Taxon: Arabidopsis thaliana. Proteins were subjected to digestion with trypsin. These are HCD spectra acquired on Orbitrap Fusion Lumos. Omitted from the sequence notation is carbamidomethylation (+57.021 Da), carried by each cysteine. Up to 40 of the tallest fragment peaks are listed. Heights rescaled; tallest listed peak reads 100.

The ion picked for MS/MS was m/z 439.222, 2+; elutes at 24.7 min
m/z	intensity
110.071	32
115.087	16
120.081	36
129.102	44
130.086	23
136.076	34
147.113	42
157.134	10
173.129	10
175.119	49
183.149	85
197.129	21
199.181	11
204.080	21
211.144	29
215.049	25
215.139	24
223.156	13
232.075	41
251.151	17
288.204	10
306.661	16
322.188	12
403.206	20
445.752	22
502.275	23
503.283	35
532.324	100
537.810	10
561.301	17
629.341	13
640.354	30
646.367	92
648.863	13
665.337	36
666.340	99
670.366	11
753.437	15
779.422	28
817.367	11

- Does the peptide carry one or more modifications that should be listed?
  Nope.

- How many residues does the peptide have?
  Peptide length = 7 residues.

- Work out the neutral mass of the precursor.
  Result 876.429 Da; calc: (m/z − 1.00728) × 2.

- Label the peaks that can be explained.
  175.119: y1 +R, 288.204: y2 +L, 532.324: y4 +PF, 646.367: y5 +N, 232.075: b2 +AC, 629.341: y5-NH3, 204.080: a2, 120.081: Imm-F

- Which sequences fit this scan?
  ACNPFLR (confidence 99%)

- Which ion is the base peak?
  The identity of the m/z 532.324 peak is y4: the last 4 residues (PFLR), charge 1+.

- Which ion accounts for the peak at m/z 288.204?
  Ion y2 is the peak at m/z 288.204: the last 2 residues (LR), charge 1+.

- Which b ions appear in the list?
  b2.

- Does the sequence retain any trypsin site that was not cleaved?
  There are none.